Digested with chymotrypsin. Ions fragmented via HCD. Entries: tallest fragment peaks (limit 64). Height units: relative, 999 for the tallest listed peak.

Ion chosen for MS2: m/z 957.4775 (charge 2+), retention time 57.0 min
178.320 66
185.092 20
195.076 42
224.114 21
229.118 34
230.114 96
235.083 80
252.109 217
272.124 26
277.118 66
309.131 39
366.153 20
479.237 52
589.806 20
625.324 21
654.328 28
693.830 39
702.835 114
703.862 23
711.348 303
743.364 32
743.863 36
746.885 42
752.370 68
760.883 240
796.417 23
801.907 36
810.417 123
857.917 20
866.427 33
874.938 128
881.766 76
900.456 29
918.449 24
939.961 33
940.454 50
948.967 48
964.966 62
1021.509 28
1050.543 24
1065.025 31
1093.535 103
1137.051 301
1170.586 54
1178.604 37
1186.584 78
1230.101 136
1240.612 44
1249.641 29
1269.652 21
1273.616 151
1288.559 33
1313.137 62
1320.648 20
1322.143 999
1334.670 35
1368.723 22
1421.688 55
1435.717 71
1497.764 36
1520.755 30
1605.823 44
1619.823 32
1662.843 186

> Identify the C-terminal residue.
Phenylalanine (F).

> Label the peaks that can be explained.
y_13+ 1334.670, y_14+ 1435.717, y_16+ 1605.823, y_17+ 1662.843, y_18++ 900.456, b_2+ 252.109, b_3+ 309.131, b_4+ 366.153, b_5+ 479.237, b_11+ 1050.543, b_12+ 1178.604, b_12++ 589.806, b_13+ 1249.641, b_13++ 625.324, b_15+ 1421.688, b_15++ 711.348, b_16+ 1520.755, b_16++ 760.883, b_17+ 1619.823, b_17++ 810.417, b_18++ 874.938, y_2-H2O+ 277.118, b_2-NH3+ 235.083, b_15-NH3++ 702.835, b_16-NH3++ 752.370, b_17-NH3++ 801.907, b_18-NH3++ 866.427, a_2+ 224.114, p-NH3++ 948.967, int(VE) 229.118, int(GDV) 272.124

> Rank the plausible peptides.
NHGGITGSRGLQAGDVVEF - 99%

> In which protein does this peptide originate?
IgGFc-binding protein (FCGBP, Q9Y6R7), residues 279 to 297.

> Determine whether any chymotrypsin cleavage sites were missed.
The missed-cleavage count is 1, with no cut after L11.

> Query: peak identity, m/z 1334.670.
For m/z 1334.670, the assignment is y_13+: the last 13 residues (GSRGLQAGDVVEF), charge 1+.

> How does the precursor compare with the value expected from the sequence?
Calculated m/z 957.4768 implies an error of +0.7 ppm.